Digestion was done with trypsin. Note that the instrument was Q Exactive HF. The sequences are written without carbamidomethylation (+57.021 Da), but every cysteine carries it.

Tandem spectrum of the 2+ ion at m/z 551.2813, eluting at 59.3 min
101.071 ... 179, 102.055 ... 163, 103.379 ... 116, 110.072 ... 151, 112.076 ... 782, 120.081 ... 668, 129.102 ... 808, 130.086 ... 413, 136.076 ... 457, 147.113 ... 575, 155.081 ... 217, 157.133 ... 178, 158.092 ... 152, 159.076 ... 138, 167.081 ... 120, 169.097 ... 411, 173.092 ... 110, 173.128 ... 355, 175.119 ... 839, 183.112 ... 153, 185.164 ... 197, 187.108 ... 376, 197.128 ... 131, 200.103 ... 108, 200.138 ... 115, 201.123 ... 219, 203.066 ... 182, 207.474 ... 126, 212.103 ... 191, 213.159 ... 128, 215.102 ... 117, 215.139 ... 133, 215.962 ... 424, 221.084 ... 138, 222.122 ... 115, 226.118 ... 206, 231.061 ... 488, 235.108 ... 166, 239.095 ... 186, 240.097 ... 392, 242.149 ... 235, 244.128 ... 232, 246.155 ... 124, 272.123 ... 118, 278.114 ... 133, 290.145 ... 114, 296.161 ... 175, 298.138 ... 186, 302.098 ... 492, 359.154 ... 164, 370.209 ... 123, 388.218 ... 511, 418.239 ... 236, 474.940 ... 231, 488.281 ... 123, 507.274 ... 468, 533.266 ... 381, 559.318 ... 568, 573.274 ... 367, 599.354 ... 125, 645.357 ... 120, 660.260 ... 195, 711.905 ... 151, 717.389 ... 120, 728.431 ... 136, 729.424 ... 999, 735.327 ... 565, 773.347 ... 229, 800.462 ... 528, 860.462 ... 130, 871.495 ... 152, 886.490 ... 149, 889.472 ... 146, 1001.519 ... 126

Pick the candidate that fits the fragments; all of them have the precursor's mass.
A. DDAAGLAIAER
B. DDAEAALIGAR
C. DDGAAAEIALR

A, sequence DDAAGLAIAER. Number of matched b and y ions: 8 for A, 6 for B and 3 for C.

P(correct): 0.99
Peak assignments:
immonium E 102.055
y1-NH3 158.092
y1 175.119
internal AAG 200.103
a2 203.066
b2 231.061
internal AGL 242.149
b3 302.098
y4 488.281
y5 559.318
y7 729.424
y8 800.462
y9 871.495